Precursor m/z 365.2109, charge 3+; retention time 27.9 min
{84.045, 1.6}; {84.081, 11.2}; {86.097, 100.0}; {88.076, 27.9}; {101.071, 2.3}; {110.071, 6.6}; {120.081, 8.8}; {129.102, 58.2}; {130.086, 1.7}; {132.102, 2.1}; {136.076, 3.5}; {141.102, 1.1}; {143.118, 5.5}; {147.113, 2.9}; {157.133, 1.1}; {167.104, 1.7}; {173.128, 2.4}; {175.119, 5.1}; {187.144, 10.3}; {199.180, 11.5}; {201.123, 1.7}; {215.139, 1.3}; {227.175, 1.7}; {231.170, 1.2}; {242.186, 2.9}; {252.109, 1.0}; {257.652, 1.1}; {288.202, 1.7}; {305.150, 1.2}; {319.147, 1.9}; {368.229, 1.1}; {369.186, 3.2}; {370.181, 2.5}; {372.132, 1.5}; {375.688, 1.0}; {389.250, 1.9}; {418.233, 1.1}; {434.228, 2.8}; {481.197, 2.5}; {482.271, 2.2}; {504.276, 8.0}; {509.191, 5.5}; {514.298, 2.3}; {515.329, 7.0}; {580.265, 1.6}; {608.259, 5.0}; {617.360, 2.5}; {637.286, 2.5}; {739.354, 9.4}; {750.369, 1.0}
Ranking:
1. IIKPC[+57.0215]NHVL - fairly confident
Chemical formula: C49H84N14O12S
Matched intensity: 49%
Cleavages seen: 6 of 8
Observed mass: 1092.611 Da
Order not fixed by the main ion series: P4-C5
Annotated peaks:
86.10: L/I immonium
199.18: a2
84.08: K-NH3 immonium
739.35: y6
110.07: H immonium
509.19: int PC[+57.0215]NH
608.26: int PC[+57.0215]NHV
242.19: int IK
434.23: y7(2+)
370.18: y6(2+)
482.27: y4
132.10: y1
227.18: b2
372.13: int PC[+57.0215]N
231.17: y2
368.23: y3
252.11: int NH

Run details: Conditions of this sample: genotype: wild type; material: liver. The proteins had been digested by trypsin. For these spectra the fragmentation method was HCD.